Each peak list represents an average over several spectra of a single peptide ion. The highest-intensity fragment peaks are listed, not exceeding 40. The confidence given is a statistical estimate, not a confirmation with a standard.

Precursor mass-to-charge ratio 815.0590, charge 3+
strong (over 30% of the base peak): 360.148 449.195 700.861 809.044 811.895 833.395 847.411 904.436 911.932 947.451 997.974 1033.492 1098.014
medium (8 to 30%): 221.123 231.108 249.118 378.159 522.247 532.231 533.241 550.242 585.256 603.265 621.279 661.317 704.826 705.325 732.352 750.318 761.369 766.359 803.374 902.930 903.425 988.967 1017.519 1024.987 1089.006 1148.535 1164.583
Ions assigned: 661.317: y5, 732.352: y6 +A, 833.395: y7 +T, 904.436: y8 +A, 1017.519: y9 +L, 1164.583: y10 +F, 704.826: y12^2 +DE, 761.369: y13^2 +L, 811.895: y14^2 +T, 847.411: y15^2 +A, 911.932: y16^2 +E, 947.451: y17^2 +A, 997.974: y18^2 +T, 1033.492: y19^2 +A, 1098.014: y20^2 +E, 1148.535: y21^2 +T, 249.118: b2 +FT, 378.159: b3 +E, 449.195: b4 +A, 550.242: b5 +T, 621.279: b6 +A, 750.318: b7 +E, 902.930: y16-18^2, 903.425: y16-17^2, 988.967: y18-18^2, 1024.987: y19-17^2, 1089.006: y20-18^2, 231.108: b2-18, 360.148: b3-18, 532.231: b5-18, 603.265: b6-18, 221.123: a2, 522.247: a5, 809.044: precursor-18^3, 533.241: b5-18 13C, 705.325: y12^2 13C
Proposed peptide: FTEATAEATLDEFLATAQDKDR
How sure: 99%
Monoisotopic mass: 2442.1551 Da
Intensity explained: 94%
Backbone bonds with an ion: 16 of 21
Order taken from the database: D11-E12, Q18-R22

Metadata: The sample was taken from Zea mays. Peptide fragmentation: CID.